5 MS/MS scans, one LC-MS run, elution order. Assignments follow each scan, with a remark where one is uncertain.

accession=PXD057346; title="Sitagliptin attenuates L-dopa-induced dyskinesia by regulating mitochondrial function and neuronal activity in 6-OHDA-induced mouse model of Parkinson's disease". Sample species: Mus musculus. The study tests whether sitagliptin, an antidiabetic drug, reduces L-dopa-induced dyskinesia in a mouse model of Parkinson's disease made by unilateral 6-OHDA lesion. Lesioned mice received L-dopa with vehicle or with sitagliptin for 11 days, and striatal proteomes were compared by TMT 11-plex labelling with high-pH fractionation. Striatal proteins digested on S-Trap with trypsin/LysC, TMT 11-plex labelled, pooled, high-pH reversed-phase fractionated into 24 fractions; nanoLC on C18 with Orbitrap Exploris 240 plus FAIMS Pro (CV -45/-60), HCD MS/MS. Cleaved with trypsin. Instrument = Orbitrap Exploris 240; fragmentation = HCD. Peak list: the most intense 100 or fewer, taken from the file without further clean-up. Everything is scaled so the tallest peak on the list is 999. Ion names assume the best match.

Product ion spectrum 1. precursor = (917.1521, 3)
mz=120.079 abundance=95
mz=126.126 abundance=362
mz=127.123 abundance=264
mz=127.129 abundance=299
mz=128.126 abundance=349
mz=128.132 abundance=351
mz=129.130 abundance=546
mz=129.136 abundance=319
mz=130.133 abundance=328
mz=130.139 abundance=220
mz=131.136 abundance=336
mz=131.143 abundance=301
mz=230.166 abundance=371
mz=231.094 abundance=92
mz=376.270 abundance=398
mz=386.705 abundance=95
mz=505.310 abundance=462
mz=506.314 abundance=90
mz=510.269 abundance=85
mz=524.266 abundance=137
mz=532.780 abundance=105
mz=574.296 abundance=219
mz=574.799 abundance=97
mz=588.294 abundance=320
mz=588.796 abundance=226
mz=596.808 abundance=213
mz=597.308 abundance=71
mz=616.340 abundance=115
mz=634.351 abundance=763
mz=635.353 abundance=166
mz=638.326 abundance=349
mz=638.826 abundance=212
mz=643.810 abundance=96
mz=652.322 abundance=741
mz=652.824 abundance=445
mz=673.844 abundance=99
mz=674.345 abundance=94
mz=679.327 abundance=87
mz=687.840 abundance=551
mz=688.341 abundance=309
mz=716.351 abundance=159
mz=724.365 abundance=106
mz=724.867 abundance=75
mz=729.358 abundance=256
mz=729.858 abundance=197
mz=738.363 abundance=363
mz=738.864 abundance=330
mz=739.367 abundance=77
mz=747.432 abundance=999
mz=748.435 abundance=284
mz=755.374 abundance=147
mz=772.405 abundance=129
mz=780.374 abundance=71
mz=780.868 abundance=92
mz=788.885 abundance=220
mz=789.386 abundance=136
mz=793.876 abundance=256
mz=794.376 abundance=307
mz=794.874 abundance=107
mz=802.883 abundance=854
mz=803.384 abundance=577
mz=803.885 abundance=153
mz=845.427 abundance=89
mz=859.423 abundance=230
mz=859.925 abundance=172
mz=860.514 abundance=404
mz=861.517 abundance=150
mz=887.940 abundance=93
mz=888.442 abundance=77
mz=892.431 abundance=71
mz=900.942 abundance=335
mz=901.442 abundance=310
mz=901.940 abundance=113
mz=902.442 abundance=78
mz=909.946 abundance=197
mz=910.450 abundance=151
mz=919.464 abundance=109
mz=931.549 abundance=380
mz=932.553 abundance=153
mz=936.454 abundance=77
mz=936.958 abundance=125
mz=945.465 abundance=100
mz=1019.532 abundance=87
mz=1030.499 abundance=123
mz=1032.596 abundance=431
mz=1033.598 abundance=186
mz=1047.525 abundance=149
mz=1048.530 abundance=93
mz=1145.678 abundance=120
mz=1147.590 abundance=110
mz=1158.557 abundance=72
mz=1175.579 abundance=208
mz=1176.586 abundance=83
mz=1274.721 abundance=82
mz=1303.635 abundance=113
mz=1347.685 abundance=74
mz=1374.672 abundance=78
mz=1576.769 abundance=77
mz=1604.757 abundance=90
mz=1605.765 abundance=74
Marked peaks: 376.27 -> y1 +K[+229.1629], 505.31 -> y2 +E, 634.35 -> y3 +E, 747.43 -> y4 +I, 860.51 -> y5 +I, 931.55 -> y6 +A, 1032.60 -> y7 +T, 1145.68 -> y8 +L, 1274.72 -> y9 +E, 772.41 -> b4, 386.71 -> b4^2+, 919.46 -> b5 +F, 1047.53 -> b6 +Q, 524.27 -> b6^2+, 1175.58 -> b7 +Q, 588.29 -> b7^2+, 1303.64 -> b8 +Q, 652.32 -> b8^2+, 1374.67 -> b9 +A, 687.84 -> b9^2+, 738.36 -> b10^2+ +T, 1604.76 -> b11 +E, 802.88 -> b11^2+, 859.42 -> b12^2+ +L, 909.95 -> b13^2+ +T, 945.47 -> b14^2+ +A, 616.34 -> y3-H2O, 755.37 -> b4-NH3, 1030.50 -> b6-NH3, 1158.56 -> b7-NH3, 643.81 -> b8-NH3^2+, 679.33 -> b9-NH3^2+, 729.36 -> b10-H2O^2+, 793.88 -> b11-H2O^2+, 794.38 -> b11-NH3^2+, 900.94 -> b13-H2O^2+, 936.45 -> b14-H2O^2+, 936.96 -> b14-NH3^2+, 1019.53 -> a6, 1147.59 -> a7, 1576.77 -> a11, 231.09 -> int TE, 120.08 -> F immonium, 230.17 -> whole tag, 126.13 -> reporter, 127.12 -> reporter, 127.13 -> reporter, 128.13 -> reporter, 128.13 -> reporter, 129.13 -> reporter, 129.14 -> reporter, 130.13 -> reporter, 130.14 -> reporter, 131.14 -> reporter, 131.14 -> reporter, 506.31 -> y2 M+1, 588.80 -> b7^2+ M+1, 635.35 -> y3 M+1, 652.82 -> b8^2+ M+1, 688.34 -> b9^2+ M+1, 729.86 -> b10-H2O^2+ M+1, 738.86 -> b10^2+ M+1, 739.37 -> b10^2+ M+2, 748.44 -> y4 M+1, 794.87 -> b11-NH3^2+ M+1, 803.38 -> b11^2+ M+1, 803.89 -> b11^2+ M+2, 859.93 -> b12^2+ M+1, 861.52 -> y5 M+1, 901.44 -> b13-H2O^2+ M+1, 901.94 -> b13-H2O^2+ M+2, 902.44 -> b13-H2O^2+ M+3, 910.45 -> b13^2+ M+1, 932.55 -> y6 M+1, 1033.60 -> y7 M+1, 1048.53 -> b6 M+1, 1176.59 -> b7 M+1, 1605.77 -> b11 M+1
Interpretation: [+229.1629]-QREEFQQQATELTAIIEEK[+229.1629] (prob. 95%)
Bonds covered: 15 of 18 | Residues the ladder does not order: Q1-E4

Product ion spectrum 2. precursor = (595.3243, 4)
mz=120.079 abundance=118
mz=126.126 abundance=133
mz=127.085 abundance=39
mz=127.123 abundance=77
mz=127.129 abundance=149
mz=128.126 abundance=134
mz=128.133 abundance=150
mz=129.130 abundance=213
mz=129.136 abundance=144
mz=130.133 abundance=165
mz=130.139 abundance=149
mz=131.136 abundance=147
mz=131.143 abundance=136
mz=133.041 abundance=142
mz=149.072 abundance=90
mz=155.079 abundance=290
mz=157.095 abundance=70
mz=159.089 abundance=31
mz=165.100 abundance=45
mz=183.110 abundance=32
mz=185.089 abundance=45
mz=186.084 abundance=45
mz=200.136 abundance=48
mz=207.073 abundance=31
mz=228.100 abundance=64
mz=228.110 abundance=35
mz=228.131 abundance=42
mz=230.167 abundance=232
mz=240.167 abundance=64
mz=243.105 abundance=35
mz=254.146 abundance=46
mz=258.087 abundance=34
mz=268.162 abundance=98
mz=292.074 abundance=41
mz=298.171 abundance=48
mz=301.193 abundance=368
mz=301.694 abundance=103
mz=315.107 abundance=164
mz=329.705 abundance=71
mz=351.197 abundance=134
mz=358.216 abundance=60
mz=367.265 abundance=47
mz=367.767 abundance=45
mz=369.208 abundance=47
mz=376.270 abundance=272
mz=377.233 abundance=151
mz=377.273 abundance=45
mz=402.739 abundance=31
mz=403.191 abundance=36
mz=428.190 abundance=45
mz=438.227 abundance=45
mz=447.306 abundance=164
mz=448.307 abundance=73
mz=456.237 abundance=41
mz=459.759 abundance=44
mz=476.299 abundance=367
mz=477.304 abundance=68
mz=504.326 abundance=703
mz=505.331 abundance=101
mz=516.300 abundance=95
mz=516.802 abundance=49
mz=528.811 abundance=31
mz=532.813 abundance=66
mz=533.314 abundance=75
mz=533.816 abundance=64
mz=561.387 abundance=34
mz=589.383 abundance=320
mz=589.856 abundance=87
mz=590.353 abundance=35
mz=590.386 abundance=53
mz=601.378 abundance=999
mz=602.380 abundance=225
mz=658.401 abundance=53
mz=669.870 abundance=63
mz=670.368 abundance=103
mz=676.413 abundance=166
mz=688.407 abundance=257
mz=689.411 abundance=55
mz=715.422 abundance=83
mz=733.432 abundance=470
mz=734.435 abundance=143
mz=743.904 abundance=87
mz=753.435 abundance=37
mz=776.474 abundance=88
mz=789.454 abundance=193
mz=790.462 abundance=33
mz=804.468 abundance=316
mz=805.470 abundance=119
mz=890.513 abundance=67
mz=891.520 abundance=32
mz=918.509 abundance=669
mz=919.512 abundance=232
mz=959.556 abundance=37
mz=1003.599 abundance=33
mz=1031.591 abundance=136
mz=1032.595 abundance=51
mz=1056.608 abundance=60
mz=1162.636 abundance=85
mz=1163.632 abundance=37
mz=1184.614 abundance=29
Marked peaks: 376.27 -> y1 +K[+229.1629], 447.31 -> y2 +A, 504.33 -> y3 +G, 601.38 -> y4 +P, 301.19 -> y4^2+, 688.41 -> y5 +S, 789.45 -> y6 +T, 959.56 -> y8 +GL, 1056.61 -> y9 +P, 528.81 -> y9^2+, 377.23 -> b1 +[+229.1629]-F, 476.30 -> b2 +V, 589.38 -> b3 +L, 676.41 -> b4 +S, 733.43 -> b5 +G, 804.47 -> b6 +A, 918.51 -> b7 +N, 1031.59 -> b8 +I, 1162.64 -> b9 +M, 658.40 -> b4-H2O, 715.42 -> b5-H2O, 561.39 -> a3, 776.47 -> a6, 890.51 -> a7, 1003.60 -> a8, 127.09 -> int PG-CO, 155.08 -> int PG, 157.10 -> int SP-CO, 185.09 -> int SP, 186.08 -> int AN, 200.14 -> int NI-CO, 228.13 -> int NI, 243.11 -> int GAN, 258.09 -> int C[+57.0215]P, 268.16 -> int PGL, 292.07 -> int MC[+57.0215], 315.11 -> int C[+57.0215]PG, 369.21 -> int PGLT, 428.19 -> int C[+57.0215]PGL, 456.24 -> int PGLTS, 120.08 -> F immonium, 133.04 -> C(cam) immonium, 230.17 -> whole tag, 126.13 -> reporter, 127.12 -> reporter, 127.13 -> reporter, 128.13 -> reporter, 128.13 -> reporter, 129.13 -> reporter, 129.14 -> reporter, 130.13 -> reporter, 130.14 -> reporter, 131.14 -> reporter, 131.14 -> reporter, 301.69 -> y4^2+ M+1, 377.27 -> y1 M+1, 448.31 -> y2 M+1, 477.30 -> b2 M+1, 505.33 -> y3 M+1, 590.39 -> b3 M+1, 602.38 -> y4 M+1, 689.41 -> y5 M+1, 734.44 -> b5 M+1, 790.46 -> y6 M+1, 805.47 -> b6 M+1, 891.52 -> a7 M+1, 919.51 -> b7 M+1, 1032.60 -> b8 M+1, 1163.63 -> b9 M+1
Interpretation: [+229.1629]-FVLSGANIMC[+57.0215]PGLTSPGAK[+229.1629] (prob. 99%)
Bonds covered: 17 of 18 | Residues the ladder does not order: G12-L13

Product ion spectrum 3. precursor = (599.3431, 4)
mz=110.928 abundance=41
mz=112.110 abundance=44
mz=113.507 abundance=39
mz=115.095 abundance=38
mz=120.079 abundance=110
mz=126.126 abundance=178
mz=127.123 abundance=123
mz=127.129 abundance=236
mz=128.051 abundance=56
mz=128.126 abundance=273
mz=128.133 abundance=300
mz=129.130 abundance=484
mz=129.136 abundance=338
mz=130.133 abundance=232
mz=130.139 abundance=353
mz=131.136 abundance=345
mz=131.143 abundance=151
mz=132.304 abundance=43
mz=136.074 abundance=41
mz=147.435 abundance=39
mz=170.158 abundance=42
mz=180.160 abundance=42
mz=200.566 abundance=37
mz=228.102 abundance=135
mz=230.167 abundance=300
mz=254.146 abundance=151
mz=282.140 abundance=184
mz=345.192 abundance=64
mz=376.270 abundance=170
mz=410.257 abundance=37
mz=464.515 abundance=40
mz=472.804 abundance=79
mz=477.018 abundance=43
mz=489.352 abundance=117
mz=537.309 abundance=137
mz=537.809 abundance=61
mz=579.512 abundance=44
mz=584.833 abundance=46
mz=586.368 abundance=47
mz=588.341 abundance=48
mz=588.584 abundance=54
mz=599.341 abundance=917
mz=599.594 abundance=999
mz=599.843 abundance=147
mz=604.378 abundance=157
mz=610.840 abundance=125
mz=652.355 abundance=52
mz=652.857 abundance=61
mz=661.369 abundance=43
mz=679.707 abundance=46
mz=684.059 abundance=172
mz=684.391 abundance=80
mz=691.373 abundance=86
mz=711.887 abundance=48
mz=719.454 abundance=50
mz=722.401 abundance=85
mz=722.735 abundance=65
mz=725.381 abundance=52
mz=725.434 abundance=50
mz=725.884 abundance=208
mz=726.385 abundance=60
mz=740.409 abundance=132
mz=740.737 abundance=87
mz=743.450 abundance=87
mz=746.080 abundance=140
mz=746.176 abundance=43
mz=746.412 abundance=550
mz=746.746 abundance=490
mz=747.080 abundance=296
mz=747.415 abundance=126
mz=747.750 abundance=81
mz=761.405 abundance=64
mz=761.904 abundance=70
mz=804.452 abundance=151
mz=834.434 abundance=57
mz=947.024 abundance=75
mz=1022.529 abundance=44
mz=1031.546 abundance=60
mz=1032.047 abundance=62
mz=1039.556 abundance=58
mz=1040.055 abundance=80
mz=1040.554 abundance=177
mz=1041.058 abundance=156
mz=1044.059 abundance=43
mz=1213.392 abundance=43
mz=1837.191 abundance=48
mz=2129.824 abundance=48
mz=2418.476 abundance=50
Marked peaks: 376.27 -> y1 +K[+229.1629], 489.35 -> y2 +L, 604.38 -> y3 +D, 472.80 -> y6^2+ +ALR, 684.06 -> y13^3+, 345.19 -> b1 +[+229.1629]-D, 537.31 -> b5^2+, 610.84 -> b6^2+ +F, 661.37 -> b7^2+ +T, 725.88 -> b8^2+ +E, 761.41 -> b9^2+ +A, 586.37 -> y3-H2O, 743.45 -> y4-NH3, 652.36 -> b7-H2O^2+, 652.86 -> b7-NH3^2+, 599.34 -> precursor^4+, 120.08 -> F immonium, 230.17 -> whole tag, 126.13 -> reporter, 127.12 -> reporter, 127.13 -> reporter, 128.13 -> reporter, 128.13 -> reporter, 129.13 -> reporter, 129.14 -> reporter, 130.13 -> reporter, 130.14 -> reporter, 131.14 -> reporter, 131.14 -> reporter, 537.81 -> b5^2+ M+1, 599.59 -> precursor^4+ M+1, 599.84 -> precursor^4+ M+2, 684.39 -> y13^3+ M+1, 726.39 -> b8^2+ M+1, 761.90 -> b9^2+ M+1
Interpretation: [+229.1629]-DLK[+229.1629]EEFTEALRDLK[+229.1629] (prob. 99%)
Bonds covered: 9 of 13 | Residues the ladder does not order: L2-E5, L10-R11

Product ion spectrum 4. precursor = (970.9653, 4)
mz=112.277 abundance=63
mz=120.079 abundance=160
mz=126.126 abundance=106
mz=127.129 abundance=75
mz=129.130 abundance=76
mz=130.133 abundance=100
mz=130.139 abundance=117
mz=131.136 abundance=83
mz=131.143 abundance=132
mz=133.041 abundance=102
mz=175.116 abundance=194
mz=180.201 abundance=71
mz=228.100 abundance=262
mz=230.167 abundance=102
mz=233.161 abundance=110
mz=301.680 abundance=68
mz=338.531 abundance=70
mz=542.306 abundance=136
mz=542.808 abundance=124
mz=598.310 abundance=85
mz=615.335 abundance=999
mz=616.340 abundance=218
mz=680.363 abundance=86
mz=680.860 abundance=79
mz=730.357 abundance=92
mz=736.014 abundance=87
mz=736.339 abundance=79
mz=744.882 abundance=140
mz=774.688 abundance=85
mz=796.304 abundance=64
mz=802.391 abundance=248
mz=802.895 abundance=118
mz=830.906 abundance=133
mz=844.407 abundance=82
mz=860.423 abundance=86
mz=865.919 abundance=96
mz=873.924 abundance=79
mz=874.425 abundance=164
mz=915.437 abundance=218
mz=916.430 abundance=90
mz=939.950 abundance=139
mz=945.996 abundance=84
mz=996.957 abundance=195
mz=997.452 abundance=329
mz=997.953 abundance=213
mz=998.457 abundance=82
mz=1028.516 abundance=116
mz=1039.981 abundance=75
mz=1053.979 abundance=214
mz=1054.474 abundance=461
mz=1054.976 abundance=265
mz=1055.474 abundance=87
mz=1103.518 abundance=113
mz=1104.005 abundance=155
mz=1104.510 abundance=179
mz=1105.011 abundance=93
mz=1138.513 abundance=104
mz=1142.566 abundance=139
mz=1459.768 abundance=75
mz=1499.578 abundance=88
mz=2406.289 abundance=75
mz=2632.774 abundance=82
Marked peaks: 175.12 -> y1 +R, 615.34 -> y5, 730.36 -> y6 +D, 844.41 -> y7 +N, 915.44 -> y8 +A, 1028.52 -> y9 +L, 1142.57 -> y10 +N, 542.31 -> b5^2+, 680.36 -> b7^2+ +FE, 744.88 -> b8^2+ +E, 873.92 -> b11^2+ +NGS, 996.96 -> b13^2+ +MD, 1053.98 -> b14^2+ +N, 1103.52 -> b15^2+ +V, 598.31 -> y5-NH3, 120.08 -> F immonium, 133.04 -> C(cam) immonium, 230.17 -> whole tag, 126.13 -> reporter, 127.13 -> reporter, 129.13 -> reporter, 130.13 -> reporter, 130.14 -> reporter, 131.14 -> reporter, 131.14 -> reporter, 542.81 -> b5^2+ M+1, 616.34 -> y5 M+1, 680.86 -> b7^2+ M+1, 874.43 -> b11^2+ M+1, 997.45 -> b13^2+ M+1, 997.95 -> b13^2+ M+2, 998.46 -> b13^2+ M+3, 1054.47 -> b14^2+ M+1, 1054.98 -> b14^2+ M+2, 1055.47 -> b14^2+ M+3
Interpretation: [+229.1629]-FFK[+229.1629]SDFEENGSMDNVC[+57.0215]LFLNLANDPTIER (prob. 90%)
Bonds covered: 14 of 28 | Residues the ladder does not order: F1-D5, F6-E7, N9-S11, M12-D13, C16-L19, P25-E28

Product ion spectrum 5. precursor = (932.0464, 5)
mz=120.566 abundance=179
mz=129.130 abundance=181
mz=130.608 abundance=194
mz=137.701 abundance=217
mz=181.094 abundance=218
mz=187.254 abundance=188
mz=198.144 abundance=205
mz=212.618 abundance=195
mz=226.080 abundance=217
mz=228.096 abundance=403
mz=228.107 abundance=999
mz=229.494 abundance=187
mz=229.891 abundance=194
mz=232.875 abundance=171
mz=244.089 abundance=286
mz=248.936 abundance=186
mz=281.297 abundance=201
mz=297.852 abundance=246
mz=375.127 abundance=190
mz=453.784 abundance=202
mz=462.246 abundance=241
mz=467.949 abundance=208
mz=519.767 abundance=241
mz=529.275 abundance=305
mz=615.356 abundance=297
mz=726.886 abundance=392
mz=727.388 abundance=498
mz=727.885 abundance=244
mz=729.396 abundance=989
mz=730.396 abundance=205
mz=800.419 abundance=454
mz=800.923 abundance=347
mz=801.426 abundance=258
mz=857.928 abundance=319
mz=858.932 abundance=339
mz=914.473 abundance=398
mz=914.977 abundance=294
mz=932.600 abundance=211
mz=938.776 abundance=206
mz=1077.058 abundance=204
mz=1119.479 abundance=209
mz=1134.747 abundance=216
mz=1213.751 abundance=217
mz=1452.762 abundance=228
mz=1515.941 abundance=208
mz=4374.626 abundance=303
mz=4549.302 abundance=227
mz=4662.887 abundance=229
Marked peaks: 1452.76 -> y10, 726.89 -> y10^2+, 800.42 -> y11^2+ +F, 857.93 -> y12^2+ +D, 914.47 -> y13^2+ +I, 615.36 -> b4, 729.40 -> b5 +N, 244.09 -> int ADG, 375.13 -> int QDM, 129.13 -> reporter, 727.39 -> y10^2+ M+1, 727.89 -> y10^2+ M+2, 730.40 -> b5 M+1, 800.92 -> y11^2+ M+1, 801.43 -> y11^2+ M+2, 914.98 -> y13^2+ M+1
Interpretation: [+229.1629]-SLGQNPTEAELQDMINEVDADGNGTIDFPEFLTMMARK[+229.1629] (prob. 60%)